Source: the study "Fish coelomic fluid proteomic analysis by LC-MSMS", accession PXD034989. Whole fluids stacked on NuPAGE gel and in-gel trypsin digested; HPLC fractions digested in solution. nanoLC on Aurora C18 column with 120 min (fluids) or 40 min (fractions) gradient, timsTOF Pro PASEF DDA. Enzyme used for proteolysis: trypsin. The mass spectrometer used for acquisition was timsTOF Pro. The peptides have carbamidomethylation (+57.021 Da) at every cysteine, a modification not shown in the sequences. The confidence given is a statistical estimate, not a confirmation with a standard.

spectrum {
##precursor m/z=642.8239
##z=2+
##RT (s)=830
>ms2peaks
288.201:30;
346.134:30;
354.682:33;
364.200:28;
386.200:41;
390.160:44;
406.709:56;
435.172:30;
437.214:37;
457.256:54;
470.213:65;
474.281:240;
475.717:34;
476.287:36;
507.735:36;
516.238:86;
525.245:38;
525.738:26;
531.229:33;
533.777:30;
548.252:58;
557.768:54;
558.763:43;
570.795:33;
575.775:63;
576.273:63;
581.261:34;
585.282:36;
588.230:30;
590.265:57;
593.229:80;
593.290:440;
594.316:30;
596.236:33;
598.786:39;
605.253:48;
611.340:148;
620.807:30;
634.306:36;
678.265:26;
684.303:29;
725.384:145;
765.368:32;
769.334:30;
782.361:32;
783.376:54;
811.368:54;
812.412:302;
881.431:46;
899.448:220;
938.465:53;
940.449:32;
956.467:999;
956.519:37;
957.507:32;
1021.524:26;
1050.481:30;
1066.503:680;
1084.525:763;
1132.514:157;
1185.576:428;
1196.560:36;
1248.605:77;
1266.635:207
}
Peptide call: VTQGSSNHWLR
Assignment confidence: near certain
PTMs: none | Molecular formula: C55H85N19O17 | Calculated monoisotopic mass: 1283.6371 Da | Precursor mass error: -3.0 ppm | Bonds covered: 9 of 10 | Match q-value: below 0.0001 | Neutral mass: 1283.633 Da | Residues whose order the peaks leave open: L10-R11
Marked peaks:
y2	288.201
y3	474.281
y4	611.340
y5	725.384
y6	812.412
y6(2+)	406.709
y7	899.448
y8	956.467
y9	1084.525
y10	1185.576
y10(2+)	593.290
b4	386.200
b8	811.368
y3-NH3	457.256
y4-NH3	594.316
y5-NH3(2+)	354.682
y7-H2O	881.431
y8-H2O	938.465
y9-H2O	1066.503
a8	783.376
precursor-NH3(2+)	634.306
int. GSSN	346.134